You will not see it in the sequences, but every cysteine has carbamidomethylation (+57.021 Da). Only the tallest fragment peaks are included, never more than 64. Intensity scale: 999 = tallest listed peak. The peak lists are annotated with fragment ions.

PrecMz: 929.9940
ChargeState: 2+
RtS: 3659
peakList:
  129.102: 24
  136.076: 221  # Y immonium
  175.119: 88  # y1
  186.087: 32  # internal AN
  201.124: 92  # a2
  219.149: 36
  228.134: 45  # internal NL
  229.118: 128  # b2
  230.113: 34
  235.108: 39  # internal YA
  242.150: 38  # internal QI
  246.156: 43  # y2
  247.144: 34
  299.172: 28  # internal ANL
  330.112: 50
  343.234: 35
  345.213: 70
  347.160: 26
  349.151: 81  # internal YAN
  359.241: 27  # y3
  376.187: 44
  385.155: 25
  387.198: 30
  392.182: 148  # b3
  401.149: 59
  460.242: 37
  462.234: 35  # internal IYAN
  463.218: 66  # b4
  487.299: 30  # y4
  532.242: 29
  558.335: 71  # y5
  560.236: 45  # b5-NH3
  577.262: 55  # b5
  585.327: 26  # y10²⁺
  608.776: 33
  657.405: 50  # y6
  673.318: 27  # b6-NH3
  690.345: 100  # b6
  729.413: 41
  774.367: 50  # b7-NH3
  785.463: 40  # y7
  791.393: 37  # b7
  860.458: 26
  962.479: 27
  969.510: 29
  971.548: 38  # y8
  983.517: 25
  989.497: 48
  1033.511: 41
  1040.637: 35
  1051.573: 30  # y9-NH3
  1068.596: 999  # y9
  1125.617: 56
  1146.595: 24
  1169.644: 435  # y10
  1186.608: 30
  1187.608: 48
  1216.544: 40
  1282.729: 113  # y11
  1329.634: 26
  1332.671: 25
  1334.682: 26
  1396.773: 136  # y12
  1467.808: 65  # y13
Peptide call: DIYANLTPWQVAQIAR - high
Molecular formula: C85H131N23O24; Calculated monoisotopic mass: 1857.9737 Da; Matched intensity: 76%; Cleavages seen: 14 of 15; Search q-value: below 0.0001; Source protein: Acetyl-coenzyme A carboxylase carboxyl transferase subunit alpha (accA, Q0KCA7); Residues: 50-65; Species: Cupriavidus necator; Observed mass: 1857.973 Da

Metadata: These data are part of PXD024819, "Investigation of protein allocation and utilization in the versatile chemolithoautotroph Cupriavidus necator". The analysed material came from Cupriavidus necator H16. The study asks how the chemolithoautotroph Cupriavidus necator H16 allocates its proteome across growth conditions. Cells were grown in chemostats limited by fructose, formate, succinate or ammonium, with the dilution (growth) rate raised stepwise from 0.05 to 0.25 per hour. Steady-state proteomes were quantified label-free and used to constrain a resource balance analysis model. Proteins were cut into peptides with trypsin. Data were collected with HCD fragmentation on Q Exactive HF.